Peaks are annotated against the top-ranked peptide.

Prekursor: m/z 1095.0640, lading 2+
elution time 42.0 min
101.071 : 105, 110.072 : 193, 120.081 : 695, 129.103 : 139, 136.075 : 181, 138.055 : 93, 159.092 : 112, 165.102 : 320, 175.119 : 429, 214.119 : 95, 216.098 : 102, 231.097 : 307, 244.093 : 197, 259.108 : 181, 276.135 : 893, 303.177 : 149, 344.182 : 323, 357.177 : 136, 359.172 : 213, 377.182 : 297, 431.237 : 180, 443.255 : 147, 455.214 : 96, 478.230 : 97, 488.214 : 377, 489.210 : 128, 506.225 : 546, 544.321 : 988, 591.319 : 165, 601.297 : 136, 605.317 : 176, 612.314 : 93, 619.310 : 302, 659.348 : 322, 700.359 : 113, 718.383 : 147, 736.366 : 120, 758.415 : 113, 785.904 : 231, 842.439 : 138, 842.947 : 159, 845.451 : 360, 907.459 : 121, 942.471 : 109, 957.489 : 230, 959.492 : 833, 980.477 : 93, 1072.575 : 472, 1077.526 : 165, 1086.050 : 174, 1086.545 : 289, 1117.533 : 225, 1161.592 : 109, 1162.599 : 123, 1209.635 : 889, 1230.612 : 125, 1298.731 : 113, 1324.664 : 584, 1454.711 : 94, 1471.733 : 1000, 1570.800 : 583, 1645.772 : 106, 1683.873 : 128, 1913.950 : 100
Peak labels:
| m/z | ion |
|---|---|
| 175.119 | y1 +R |
| 303.177 | y2 +Q |
| 431.237 | y3 +Q |
| 544.321 | y4 +L |
| 659.348 | y5 +D |
| 758.415 | y6 +V |
| 845.451 | y7 +S |
| 959.492 | y8 +N |
| 1072.575 | y9 +I |
| 1209.635 | y10 +H |
| 605.317 | y10^2+ |
| 1324.664 | y11 +D |
| 1471.733 | y12 +F |
| 736.366 | y12^2+ |
| 1570.800 | y13 +V |
| 785.904 | y13^2+ |
| 1683.873 | y14 +I |
| 842.439 | y14^2+ |
| 957.489 | y16^2+ +TE |
| 276.135 | b2 +FQ |
| 377.182 | b3 +T |
| 506.225 | b4 +E |
| 619.310 | b5 +I |
| 718.383 | b6 +V |
| 980.477 | b8 +FD |
| 1117.533 | b9 +H |
| 1230.612 | b10 +I |
| 1645.772 | b14 |
| 942.471 | y8-NH3 |
| 1454.711 | y12-NH3 |
| 259.108 | b2-NH3 |
| 359.172 | b3-H2O |
| 488.214 | b4-H2O |
| 601.297 | b5-H2O |
| 478.230 | a4 |
| 1086.050 | prec-H2O^2+ |
| 1086.545 | prec-NH3^2+ |
| 231.097 | int. TE |
| 344.182 | int. TEI |
| 357.177 | int. DLQ |
| 101.071 | imm(Q) |
| 110.072 | imm(H) |
| 120.081 | imm(F) |
| 842.947 | y14^2+ isotope |
Best match: FQTEIVFDHINSVDLQQR
Conf.: 0.90
Theoretical neutral mass: 2188.0913 Da; Matched intensity: 84%; Bond coverage: 16 of 17; Neutral mass: 2188.113 Da

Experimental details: Peptides were generated by digestion with trypsin. Which instrument? Q Exactive.